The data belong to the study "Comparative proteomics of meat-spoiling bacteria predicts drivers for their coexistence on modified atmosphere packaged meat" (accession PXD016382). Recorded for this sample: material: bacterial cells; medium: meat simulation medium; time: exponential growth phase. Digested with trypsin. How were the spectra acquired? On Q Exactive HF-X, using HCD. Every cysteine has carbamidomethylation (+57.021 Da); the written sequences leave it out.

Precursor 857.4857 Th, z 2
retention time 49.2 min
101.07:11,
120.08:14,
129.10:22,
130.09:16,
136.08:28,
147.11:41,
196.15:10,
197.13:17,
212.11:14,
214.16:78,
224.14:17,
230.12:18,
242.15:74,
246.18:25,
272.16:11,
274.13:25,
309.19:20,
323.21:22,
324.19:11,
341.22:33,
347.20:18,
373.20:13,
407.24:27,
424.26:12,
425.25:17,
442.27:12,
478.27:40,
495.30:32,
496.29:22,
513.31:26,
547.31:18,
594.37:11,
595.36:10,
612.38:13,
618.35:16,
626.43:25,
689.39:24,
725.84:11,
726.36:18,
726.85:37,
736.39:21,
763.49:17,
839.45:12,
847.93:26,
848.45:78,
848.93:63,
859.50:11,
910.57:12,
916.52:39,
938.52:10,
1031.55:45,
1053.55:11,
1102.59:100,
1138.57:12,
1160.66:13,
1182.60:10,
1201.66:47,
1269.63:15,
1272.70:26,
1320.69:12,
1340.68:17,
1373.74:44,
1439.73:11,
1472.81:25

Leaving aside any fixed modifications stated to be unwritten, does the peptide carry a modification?
No modifications to list.

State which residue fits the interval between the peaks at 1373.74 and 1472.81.
Measured gap 99.07 versus residue mass 99.07: a match to valine (V).

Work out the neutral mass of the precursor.
A neutral mass of 1712.957 Da follows from (m/z − 1.00728) × 2.

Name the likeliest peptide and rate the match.
* QIVTAVADGGIAATVAEK, near certain

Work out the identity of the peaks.
147.11 [y1]; 347.20 [y3]; 547.31 [y5]; 618.35 [y6]; 689.39 [y7]; 859.50 [y9]; 916.52 [y10]; 1031.55 [y11]; 1102.59 [y12]; 1201.66 [y13]; 1272.70 [y14]; 1373.74 [y15]; 1472.81 [y16]; 242.15 [b2]; 341.22 [b3]; 442.27 [b4]; 513.31 [b5]; 612.38 [b6]; 129.10 [y1-H2O]; 130.09 [y1-NH3]; 224.14 [b2-H2O]; 323.21 [b3-H2O]; 324.19 [b3-NH3]; 424.26 [b4-H2O]; 425.25 [b4-NH3]; 495.30 [b5-H2O]; 496.29 [b5-NH3]; 594.37 [b6-H2O]; 595.36 [b6-NH3]; 101.07 [a1]; 214.16 [a2]; 272.16 [internal VTA]

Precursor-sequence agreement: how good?
Error in ppm: +15.2 (calculated m/z 857.4727).